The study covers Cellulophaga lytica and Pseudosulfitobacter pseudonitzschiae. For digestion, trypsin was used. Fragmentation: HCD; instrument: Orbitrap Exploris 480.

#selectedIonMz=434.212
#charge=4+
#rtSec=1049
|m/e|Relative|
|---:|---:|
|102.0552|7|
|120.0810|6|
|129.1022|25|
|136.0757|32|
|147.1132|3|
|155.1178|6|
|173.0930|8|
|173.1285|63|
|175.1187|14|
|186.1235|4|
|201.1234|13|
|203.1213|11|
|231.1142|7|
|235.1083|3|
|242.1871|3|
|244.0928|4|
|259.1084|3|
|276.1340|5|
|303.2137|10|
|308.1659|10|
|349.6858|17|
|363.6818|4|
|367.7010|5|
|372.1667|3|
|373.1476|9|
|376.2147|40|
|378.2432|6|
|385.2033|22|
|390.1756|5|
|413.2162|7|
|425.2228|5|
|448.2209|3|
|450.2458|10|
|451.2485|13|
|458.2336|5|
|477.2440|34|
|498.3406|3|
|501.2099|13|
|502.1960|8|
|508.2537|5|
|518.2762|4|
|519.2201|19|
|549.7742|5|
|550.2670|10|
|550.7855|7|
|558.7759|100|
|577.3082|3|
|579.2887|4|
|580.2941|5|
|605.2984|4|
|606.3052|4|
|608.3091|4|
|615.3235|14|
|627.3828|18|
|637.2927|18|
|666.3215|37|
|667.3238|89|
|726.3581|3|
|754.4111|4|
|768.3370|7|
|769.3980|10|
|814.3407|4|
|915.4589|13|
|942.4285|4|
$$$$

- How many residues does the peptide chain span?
  Its length is 13 residues.

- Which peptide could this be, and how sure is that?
  QFNEVYSDYREKR 99%

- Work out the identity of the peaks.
  558.7759 [y(8)^2] | 376.2147 [y(5)^2] | 477.2440 [y(7)^2] | 136.0757 [imm Y] | 519.2201 [b(4)] | 175.1187 [y(1)] | 501.2099 [b(4)-H2O] | 303.2137 [y(2)] | 550.2670 [y(8)-NH3^2] | 373.1476 [b(3)-NH3] | 502.1960 [b(4)-NH3] | 102.0552 [imm E] | 120.0810 [imm F] | 276.1340 [b(2)] | 549.7742 [y(8)-H2O^2] | 367.7010 [y(5)-NH3^2] | 390.1756 [b(3)] | 608.3091 [y(9)^2] | 372.1667 [b(3)-H2O] | 577.3082 [internal-YREK] | 259.1084 [b(2)-NH3]

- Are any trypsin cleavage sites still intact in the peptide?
  Count: 2. Location: after R10 and K12.